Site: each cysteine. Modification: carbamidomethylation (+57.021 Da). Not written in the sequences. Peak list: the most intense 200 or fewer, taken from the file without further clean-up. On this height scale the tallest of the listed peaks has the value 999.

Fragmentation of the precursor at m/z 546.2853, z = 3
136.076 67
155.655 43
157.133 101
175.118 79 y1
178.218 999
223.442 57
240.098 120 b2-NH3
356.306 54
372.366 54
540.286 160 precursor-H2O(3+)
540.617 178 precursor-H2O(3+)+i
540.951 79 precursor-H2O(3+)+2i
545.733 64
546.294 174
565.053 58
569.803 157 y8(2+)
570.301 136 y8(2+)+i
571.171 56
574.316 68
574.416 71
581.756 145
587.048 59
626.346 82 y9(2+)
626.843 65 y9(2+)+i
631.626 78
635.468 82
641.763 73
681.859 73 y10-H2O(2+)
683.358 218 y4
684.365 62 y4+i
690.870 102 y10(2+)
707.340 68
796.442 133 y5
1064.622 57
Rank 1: QQELDNLLHEK[GG]R
Assignment confidence: 0.99
Mods: a diglycine remnant of ubiquitin on K11 | Theoretical neutral mass: 1635.8329 Da | Matched intensity: 40% | Bond coverage: 6 of 11 | Species: Homo sapiens | Neutral mass: 1635.834 Da | Order not fixed by the main ion series: D5-L7, H9-K11

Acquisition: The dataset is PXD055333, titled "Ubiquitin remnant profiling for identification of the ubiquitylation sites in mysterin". The sample was sourced from Homo sapiens. Protein cleavage by trypsin. Instrument = Orbitrap Fusion Lumos; fragmentation = HCD.